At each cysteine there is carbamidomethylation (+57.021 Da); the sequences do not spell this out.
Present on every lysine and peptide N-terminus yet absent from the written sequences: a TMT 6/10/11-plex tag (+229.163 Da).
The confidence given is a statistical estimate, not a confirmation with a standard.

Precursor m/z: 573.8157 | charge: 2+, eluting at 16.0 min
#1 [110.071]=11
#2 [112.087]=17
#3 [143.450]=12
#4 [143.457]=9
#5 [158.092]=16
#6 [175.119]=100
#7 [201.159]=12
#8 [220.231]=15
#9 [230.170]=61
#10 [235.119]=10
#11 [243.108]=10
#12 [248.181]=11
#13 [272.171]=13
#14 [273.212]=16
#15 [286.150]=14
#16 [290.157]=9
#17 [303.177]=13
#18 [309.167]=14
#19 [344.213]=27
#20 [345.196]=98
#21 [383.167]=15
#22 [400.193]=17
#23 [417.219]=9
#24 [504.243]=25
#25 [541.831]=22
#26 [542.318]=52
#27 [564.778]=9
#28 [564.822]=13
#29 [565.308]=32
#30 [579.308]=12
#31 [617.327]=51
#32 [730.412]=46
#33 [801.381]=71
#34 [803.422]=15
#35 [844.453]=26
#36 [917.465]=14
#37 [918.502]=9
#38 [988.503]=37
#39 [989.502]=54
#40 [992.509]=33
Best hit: NCLINQR (99%)
Mods: only the fixed ones; Monoisotopic mass: 1145.6178 Da; Share of listed intensity explained: 42%; Measured neutral mass: 1145.617 Da
Annotated peaks:
ion	m/z
y1	175.119
y2	303.177
y3	417.219
y6	803.422
b1	344.213
b2	504.243
b3	617.327
b4	730.412
b5	844.453
y1-NH3	158.092
y2-NH3	286.150
y3-NH3	400.193
imm(R-NH3)	112.087
tag ion	230.170

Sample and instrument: The material is from Oceanidesulfovibrio marinus. Sample details: run type: fraction series; strain: CS1; material: cells. Digest: trypsin. Instrument = Q Exactive Plus; fragmentation = HCD.